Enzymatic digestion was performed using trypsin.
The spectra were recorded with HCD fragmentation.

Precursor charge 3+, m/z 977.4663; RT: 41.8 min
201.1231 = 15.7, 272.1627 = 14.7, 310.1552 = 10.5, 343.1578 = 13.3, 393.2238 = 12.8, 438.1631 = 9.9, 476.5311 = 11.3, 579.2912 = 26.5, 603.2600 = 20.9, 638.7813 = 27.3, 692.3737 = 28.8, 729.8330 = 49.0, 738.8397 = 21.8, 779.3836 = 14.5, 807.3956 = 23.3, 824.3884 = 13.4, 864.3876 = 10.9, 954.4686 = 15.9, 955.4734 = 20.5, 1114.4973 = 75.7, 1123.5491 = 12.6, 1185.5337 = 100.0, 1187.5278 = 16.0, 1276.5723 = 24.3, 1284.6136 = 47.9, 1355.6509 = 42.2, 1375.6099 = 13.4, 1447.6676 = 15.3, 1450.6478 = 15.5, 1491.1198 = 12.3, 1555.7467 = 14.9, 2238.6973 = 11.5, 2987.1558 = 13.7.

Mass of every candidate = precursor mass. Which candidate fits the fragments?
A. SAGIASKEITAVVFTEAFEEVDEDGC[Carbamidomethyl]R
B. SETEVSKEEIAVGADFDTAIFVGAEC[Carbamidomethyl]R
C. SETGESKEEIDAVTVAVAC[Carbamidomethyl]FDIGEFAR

Select C (SETGESKEEIDAVTVAVAC[Carbamidomethyl]FDIGEFAR). Matched ions (b and y): 0 for A, 1 for B and 15 for C.

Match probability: 0.99
Matched peaks: int VT (201.1231), int AVT (272.1627), y3+ (393.2238), y5+ (579.2912), b11++ (603.2600), b12++ (638.7813), y6+ (692.3737), b14-H2O++ (729.8330), b14++ (738.8397), y7+ (807.3956), y8+ (954.4686), y9+ (1114.4973), y10+ (1185.5337), b11-H2O+ (1187.5278), b12+ (1276.5723), y11+ (1284.6136), y12+ (1355.6509), b13+ (1375.6099), y14+ (1555.7467)